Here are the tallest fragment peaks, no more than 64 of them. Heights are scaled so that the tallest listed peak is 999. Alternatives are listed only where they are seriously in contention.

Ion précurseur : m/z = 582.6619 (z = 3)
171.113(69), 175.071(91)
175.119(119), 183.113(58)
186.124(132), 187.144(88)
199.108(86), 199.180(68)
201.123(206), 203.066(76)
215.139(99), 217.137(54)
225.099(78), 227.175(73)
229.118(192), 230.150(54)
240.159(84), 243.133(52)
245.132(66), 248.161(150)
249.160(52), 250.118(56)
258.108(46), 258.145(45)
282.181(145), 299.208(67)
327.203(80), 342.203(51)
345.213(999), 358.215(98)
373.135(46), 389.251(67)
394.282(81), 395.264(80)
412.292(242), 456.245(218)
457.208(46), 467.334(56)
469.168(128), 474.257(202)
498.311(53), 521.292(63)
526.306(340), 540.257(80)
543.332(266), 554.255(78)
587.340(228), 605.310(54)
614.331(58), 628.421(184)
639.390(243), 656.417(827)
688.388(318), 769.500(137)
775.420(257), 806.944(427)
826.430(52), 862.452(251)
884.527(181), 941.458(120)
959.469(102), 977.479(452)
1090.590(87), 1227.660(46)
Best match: [Carbamidomethyl]-KLLMLIDSSTLEPTK 60%; K[Carbamidomethyl]LLMLIDSSTLEPTK 30%
The fragments leave the site open.
Precursor neutral mass: 1744.964 Da
Annotation, assuming the first:
  171.113 int(PT-CO)
  175.071 int(SS)
  186.124 b1
  187.144 int(TL-CO)
  199.108 int(PT)
  199.180 int(LL-CO)
  203.066 int(DS)
  215.139 int(TL)
  217.137 int(LM-CO)
  227.175 int(LL)
  229.118 y4-NH3^2
  230.150 y2-H2O
  243.133 int(LE)
  245.132 int(LM)
  248.161 y2
  282.181 b2-NH3
  299.208 b2
  327.203 y3-H2O
  342.203 int(LID)
  345.213 y3
  358.215 int(LLM)
  394.282 b3-H2O
  395.264 b3-NH3
  412.292 b3
  456.245 y4-H2O
  474.257 y4
  526.306 b4-NH3
  543.332 b4
  587.340 y5
  628.421 a5
  639.390 b5-NH3
  656.417 b5
  688.388 y6
  769.500 b6
  775.420 y7
  862.452 y8
  884.527 b7
  959.469 y9-H2O
  977.479 y9

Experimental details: Source species: Homo sapiens. Sample details: material: purified recombinant MRN complex with ATM and DNA; strain: Expi293F (expression host); treatment: BS3 crosslinking with 80 bp dsDNA, ATP and ATM; extract: in-gel trypsin digest. Enzyme used for proteolysis: trypsin. Acquisition was done on Orbitrap Exploris 480. The peak lists were processed by MaxQuant, which moves fragments of known charge to their 1+ m/z.